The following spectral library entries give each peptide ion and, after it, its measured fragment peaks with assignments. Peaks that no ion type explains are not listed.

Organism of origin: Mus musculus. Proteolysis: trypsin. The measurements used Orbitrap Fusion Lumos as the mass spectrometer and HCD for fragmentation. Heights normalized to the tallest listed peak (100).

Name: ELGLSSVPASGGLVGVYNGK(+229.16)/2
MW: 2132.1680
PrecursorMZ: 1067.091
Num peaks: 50
136.076 2 imm Y
141.102 5 internal PA-CO
143.118 6 internal LG-CO
169.097 6 internal PA
171.113 7 internal LG
197.128 5 internal VP
201.123 4 internal LS
215.139 10 a2
225.123 19 b2-H2O
230.170 19 cleaved tag
240.134 3 internal GLS-H2O
243.134 7 b2
256.129 8 internal PAS
258.145 9 internal GLS
282.145 6 b3-H2O
300.156 16 b3
313.151 3 internal PASG
315.167 4 internal SGGL
370.173 7 internal PASGG
376.276 13 y1
385.245 6 a4
395.229 9 b4-H2O
413.240 4 b4
433.297 23 y2
482.261 7 b5-H2O
483.257 12 internal PASGGL
530.312 2 y3-NH3
547.341 27 y3
569.293 3 b6-H2O
640.365 2 y11^2+
668.363 2 b7-H2O
693.378 2 y4-NH3
710.404 52 y4
715.405 2 y13-H2O^2+
724.408 2 y13^2+
809.472 12 y5
849.468 6 y6-NH3
866.494 80 y6
948.536 2 y7-NH3
965.562 31 y7
1078.647 9 y8
1135.668 10 y9
1192.688 16 y10
1262.695 3 y11-NH3
1279.722 20 y11
1350.758 9 y12
1429.799 9 y13-H2O
1430.786 13 y13-NH3
1447.811 100 y13
1546.882 3 y14
Confidence: almost certain, 99%

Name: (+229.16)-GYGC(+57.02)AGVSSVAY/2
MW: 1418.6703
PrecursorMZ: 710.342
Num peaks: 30
133.043 1 imm C(cam)
136.076 3 imm Y
143.118 1 internal VA-CO
159.113 2 internal VS-CO
171.113 1 internal VA
182.081 8 y1
187.108 2 internal VS
226.119 3 internal GVS-H2O
230.170 2 cleaved tag
244.129 1 internal GVS
253.118 4 y2
256.129 3 internal VSS-H2O
274.140 1 internal VSS
287.192 2 b1
422.260 2 a2
450.255 3 b2
507.277 4 b3
639.312 6 a4
667.307 24 b4
738.344 21 b5
767.371 3 a6
795.365 100 b6
866.439 11 a7
894.434 15 b7
953.470 2 a8
963.455 6 b8-H2O
981.466 8 b8
1040.503 5 a9
1050.487 25 b9-H2O
1068.497 7 b9
Confidence: almost certain, 99%